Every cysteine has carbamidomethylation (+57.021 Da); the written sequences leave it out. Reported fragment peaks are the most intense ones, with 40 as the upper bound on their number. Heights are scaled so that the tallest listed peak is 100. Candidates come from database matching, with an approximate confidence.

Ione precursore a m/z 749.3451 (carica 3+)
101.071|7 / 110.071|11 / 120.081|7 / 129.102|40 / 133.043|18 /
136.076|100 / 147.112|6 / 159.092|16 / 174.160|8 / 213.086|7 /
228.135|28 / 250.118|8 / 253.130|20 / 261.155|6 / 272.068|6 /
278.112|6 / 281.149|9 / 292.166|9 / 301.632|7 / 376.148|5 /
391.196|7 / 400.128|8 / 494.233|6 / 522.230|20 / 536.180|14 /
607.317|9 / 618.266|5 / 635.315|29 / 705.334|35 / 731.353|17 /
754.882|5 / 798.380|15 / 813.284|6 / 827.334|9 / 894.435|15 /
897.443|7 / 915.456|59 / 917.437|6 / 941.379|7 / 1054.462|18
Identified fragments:
  281.149 y2
  915.456 y8
  228.135 b2
  391.196 b3
  894.435 b7
  1054.462 b8
  897.443 y8-H2O
  213.086 internal PD
  250.118 internal NY-CO
  278.112 internal NY
  292.166 internal YK
  376.148 internal PDY
  522.230 internal PTEGH
  536.180 internal PDYC
  635.315 internal PTEGHL
  813.284 internal PDYCYN
  110.071 immonium H
  133.043 immonium C(cam)
  136.076 immonium Y
Matches:
1. INYKPDYCYNPTEGHLYV (0.90)
PTMs: only the fixed ones
Elemental formula: C103H144N24O31S
Calculated mass: 2245.0150 Da
Precursor error: -0.7 ppm
Explained intensity: 60%
Bonds covered: 6 of 17
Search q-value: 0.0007
From protein: Pentraxin family member (LOC108699321, A0A1L8FBB8)
Residues: 224-241
Observed mass: 2245.013 Da

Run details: Sample organism: Xenopus laevis. The study characterises the protein composition of calvaria (frontoparietal) bone from metamorphic Xenopus laevis tadpoles, to compare variation between sister proteins produced by gene duplication. Bone matrix proteins were extracted sequentially with guanidine (E1) and then EDTA (E2) and analysed by shotgun proteomics. The sample: material: calvaria bone (frontoparietal); time: stage NF60 (metamorphic tadpole). Digest: trypsin. Source instrument: Q Exactive HF-X. Note that fragments of known charge are reported as if singly charged.